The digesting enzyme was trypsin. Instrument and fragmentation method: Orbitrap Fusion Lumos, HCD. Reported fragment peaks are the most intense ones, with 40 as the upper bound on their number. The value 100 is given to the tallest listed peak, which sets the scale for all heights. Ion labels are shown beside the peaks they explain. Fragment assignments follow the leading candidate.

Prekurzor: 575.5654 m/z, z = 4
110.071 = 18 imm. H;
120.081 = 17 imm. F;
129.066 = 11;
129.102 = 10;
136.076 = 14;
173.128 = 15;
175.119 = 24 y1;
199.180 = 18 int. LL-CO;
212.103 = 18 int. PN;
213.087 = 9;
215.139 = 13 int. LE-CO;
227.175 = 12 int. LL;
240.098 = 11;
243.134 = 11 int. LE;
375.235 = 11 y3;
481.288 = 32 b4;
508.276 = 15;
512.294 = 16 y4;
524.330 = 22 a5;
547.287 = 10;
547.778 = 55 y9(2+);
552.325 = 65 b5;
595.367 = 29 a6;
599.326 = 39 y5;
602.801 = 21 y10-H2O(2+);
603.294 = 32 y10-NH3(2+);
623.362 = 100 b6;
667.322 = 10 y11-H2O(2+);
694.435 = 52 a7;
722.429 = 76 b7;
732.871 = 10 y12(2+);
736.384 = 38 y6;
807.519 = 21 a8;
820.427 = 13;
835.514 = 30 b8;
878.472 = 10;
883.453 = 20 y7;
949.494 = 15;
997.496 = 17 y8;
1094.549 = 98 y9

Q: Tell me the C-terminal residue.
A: R, arginine.

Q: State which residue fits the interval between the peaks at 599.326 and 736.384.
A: Peak-to-peak difference 137.058; matches histidine (H), residue mass 137.059.

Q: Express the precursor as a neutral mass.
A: The value is 2298.232 Da, the product of (m/z − 1.00728) and 4.

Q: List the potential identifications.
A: RIPNAAVLLEQPNFHSHTVR
Certainty: 0.99

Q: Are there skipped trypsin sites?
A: Cleavage was missed after R1, for a total of 1.

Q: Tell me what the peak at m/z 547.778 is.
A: The ion y9(2+) gives the peak at m/z 547.778; it corresponds to the last 9 residues (PNFHSHTVR), charge 2+.

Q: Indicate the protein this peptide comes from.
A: Tyrosinase copper-binding domain-containing protein (O3P69_004988, A0AAW0UDF1), residues 638 to 657; the same sequence is also encoded elsewhere (other genes: 1).

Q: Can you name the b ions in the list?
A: b4, b5, b6, b7 and b8.